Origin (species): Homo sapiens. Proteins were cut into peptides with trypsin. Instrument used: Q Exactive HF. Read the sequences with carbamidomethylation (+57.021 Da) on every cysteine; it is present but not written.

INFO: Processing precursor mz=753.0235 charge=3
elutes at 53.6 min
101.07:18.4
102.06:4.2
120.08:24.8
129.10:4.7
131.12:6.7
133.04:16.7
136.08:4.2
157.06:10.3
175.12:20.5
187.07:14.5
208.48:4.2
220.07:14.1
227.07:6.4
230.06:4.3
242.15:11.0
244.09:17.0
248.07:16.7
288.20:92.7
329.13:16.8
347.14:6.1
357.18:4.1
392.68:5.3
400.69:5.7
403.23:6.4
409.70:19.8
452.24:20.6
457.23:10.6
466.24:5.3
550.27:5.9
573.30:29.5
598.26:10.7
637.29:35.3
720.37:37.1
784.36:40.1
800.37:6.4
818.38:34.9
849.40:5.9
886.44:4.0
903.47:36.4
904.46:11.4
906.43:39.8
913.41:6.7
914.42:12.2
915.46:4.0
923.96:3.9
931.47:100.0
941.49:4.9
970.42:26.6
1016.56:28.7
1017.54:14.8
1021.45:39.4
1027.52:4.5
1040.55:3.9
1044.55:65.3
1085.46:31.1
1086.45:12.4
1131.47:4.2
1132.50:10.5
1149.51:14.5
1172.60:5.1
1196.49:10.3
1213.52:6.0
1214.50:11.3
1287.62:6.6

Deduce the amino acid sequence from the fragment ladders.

Given a precursor m/z of 753.0235 and a charge of 3+, the neutral mass equals 2256.049 Da.

y series, reading in from the C-terminus, initial value water plus a proton (19.018):
y1 175.12: +156.10 = R
y2 288.20: +113.08 = L/I
y3 403.23: +115.03 = D
y4 550.27: +147.04 = M(+15.99)
y5 637.29: +87.02 = S
y6 784.36: +147.07 = F
y7 913.41: +129.05 = E
y8 970.42: +57.01 = G
y9 1085.46: +115.04 = D
y10 1213.52: +128.06 = Q
The whole peptide (MH+) lies 1043.54 above the last y ion, matching a gap, left open

b ions read from the N-terminal end; the starting point is a proton (1.007):
b2 248.07: +247.06 = a gap that may be C(+57.02) + S (this step gives no order)
b3 347.14: +99.07 = V
b? 818.38: +471.24 = a gap, left open
b? 931.47: +113.09 = L/I
b? 1044.55: +113.08 = L/I
b? 1172.60: +128.05 = Q
b? 1287.62: +115.02 = D

The steps fix <gap 247.06>V<gap 471.24>LLQDGEFSM[+15.9949]DLR, where a mass stands for residues that they leave open. I and L are not distinguished.

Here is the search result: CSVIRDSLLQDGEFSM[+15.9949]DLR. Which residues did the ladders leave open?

C[+57.0215]S weighs 247.063, for the gap of 247.06.
IRDS weighs 471.244, for the gap of 471.24.
Whole peptide: calculated 2256.051 Da, measured 2256.049.

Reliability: secure
What each peak is:
101.07	immonium Q
102.06	immonium E
120.08	immonium F
133.04	a1
175.12	y1
187.07	GE internal
220.07	a2
230.06	b2-H2O
242.15	LQ internal
244.09	QD internal
248.07	b2
288.20	y2
329.13	b3-H2O
347.14	b3
357.18	b6-H2O++
392.68	y6++
400.69	b7-H2O++
403.23	y3
409.70	b7++
457.23	b8-H2O++
466.24	b8++
550.27	y4
573.30	y5-CH4SO
598.26	y10-H2O++
637.29	y5
720.37	y6-CH4SO
784.36	y6
800.37	b7-H2O
818.38	b7
903.47	a8
906.43	y8-CH4SO
913.41	y7
931.47	b8
970.42	y8
1016.56	a9
1021.45	y9-CH4SO
1027.52	b9-NH3
1044.55	b9
1085.46	y9
1172.60	b10
1196.49	y10-NH3
1213.52	y10
1287.62	b11